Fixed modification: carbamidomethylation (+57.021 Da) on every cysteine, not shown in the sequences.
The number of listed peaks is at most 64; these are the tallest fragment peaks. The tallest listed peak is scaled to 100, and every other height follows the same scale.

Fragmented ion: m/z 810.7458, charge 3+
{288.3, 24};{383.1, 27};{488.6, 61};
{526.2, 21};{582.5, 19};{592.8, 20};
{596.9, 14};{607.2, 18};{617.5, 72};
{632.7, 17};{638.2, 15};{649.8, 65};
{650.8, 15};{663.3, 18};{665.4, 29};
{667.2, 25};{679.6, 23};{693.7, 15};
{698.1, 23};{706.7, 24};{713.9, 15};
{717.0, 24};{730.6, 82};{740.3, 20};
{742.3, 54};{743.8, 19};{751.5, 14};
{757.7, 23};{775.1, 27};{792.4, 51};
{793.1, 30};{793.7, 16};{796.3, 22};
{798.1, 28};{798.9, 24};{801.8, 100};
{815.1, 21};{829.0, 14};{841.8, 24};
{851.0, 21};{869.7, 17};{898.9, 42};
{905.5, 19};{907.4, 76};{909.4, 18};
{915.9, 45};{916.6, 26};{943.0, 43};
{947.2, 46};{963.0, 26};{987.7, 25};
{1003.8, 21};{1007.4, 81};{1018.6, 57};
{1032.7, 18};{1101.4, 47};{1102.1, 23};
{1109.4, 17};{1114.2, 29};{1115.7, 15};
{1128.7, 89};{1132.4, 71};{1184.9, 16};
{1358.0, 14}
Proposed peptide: DNSKEFLIANPDVADAIEAEIR (prob. 0.99)
Elemental formula: C105H168N28O38
Theoretical neutral mass: 2429.2074 Da
Precursor mass error: +3.3 ppm
Explained intensity: 45%
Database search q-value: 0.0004
Protein's organism: Acetobacterium wieringae
Neutral mass: 2429.216 Da
Fragment assignments: 288.3 y2; 488.6 y4; 617.5 y5; 649.8 y12++; 698.1 y13-H2O++; 730.6 y6; 742.3 y14++; 801.8 y7; 851.0 b16++; 907.4 b17++; 916.6 y8; 987.7 y9; 1007.4 b19++; 1018.6 b9; 1101.4 y20++; 1115.7 b10-NH3; 1128.7 b21++

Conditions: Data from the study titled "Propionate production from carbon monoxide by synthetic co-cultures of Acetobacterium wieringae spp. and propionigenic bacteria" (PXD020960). Species listed for the study: Acetobacterium wieringae and Anaerotignum neopropionicum DSM 3847. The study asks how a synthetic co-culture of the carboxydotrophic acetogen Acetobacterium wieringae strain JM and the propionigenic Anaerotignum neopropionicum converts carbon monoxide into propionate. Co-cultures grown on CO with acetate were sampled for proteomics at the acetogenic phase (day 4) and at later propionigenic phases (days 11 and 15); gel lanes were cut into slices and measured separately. The sample: strain: Acetobacterium wieringae strain JM + Anaerotignum neopropionicum DSM 3847; material: cell pellet; treatment: carbon monoxide with 20 mM acetate; medium: basal medium with 1 mM formate, 0.1 g/L yeast extract, 20 mM acetate, CO/N2/CO2 (50:30:20) headspace; time: day 15; extract: SDS lysate, in-gel trypsin digest; fraction: gel slice 2. Digestion: trypsin. Setup: LTQ Orbitrap, CID. Low-resolution MS/MS; allow 0.5 m/z on fragment masses.